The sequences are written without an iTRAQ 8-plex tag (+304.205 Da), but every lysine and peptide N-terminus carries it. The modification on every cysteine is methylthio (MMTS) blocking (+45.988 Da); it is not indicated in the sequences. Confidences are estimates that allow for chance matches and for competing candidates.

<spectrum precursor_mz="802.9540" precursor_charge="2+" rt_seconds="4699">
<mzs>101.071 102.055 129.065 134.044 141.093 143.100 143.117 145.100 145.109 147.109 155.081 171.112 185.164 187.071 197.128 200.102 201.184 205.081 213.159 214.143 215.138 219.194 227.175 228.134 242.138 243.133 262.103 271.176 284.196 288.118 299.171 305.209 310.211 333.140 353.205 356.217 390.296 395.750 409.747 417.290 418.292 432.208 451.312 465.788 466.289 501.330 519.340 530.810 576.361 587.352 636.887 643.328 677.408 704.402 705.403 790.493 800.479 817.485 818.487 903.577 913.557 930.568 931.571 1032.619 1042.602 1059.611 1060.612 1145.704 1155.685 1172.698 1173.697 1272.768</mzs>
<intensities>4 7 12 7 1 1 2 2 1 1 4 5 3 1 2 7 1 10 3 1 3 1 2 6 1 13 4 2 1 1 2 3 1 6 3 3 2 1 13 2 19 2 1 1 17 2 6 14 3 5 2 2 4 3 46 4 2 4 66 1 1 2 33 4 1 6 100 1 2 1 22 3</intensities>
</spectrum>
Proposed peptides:
1) ITGEILEIVAGAD [99%]
Mods: only the fixed ones; Chemical formula: C64[13C]7H121N16[15N]O24; Precursor mass error: -2.6 ppm; Share of listed intensity explained: 81%; Precursor neutral mass: 1603.893 Da; Peptide ends: one end was not made by the enzyme; Order not fixed by the main ion series: none
Peak annotations: 134.044 y(1) | 205.081 y(2) | 262.103 y(3) | 333.140 y(4) | 432.208 y(5) | 418.292 b(1) | 519.340 b(2) | 576.361 b(3) | 705.403 b(4) | 818.487 b(5) | 931.571 b(6) | 1060.612 b(7) | 1173.697 b(8) | 1272.768 b(9) | 187.071 y(2)-18 | 501.330 b(2)-18 | 800.479 b(5)-18 | 913.557 b(6)-18 | 1042.602 b(7)-18 | 1155.685 b(8)-18 | 390.296 a(1) | 677.408 a(4) | 790.493 a(5) | 903.577 a(6) | 1032.619 a(7) | 1145.704 a(8) | 101.071 int(AG-28) | 129.065 int(AG) | 143.117 int(VA-28) | 171.112 int(VA) | 185.164 int(IV-28) | 200.102 int(AGA) | 213.159 int(IV) | 215.138 int(EI-28) | 227.175 int(IL) | 228.134 int(VAG) | 243.133 int(EI) | 284.196 int(IVA) | 288.118 int(TGE) | 299.171 int(VAGA) | 356.217 int(EIL) | 102.055 imm(E) | 305.209 cleaved tag

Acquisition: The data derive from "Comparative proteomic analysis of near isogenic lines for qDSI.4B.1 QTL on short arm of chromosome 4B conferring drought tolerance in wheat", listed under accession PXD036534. The sample derives from Triticum aestivum. The sample: strain: near-isogenic line pair qDSI.4B.1-8; material: flag leaf; time: 7 days after anthesis; fraction: 8. Enzyme: trypsin. Instrument = Q Exactive HF.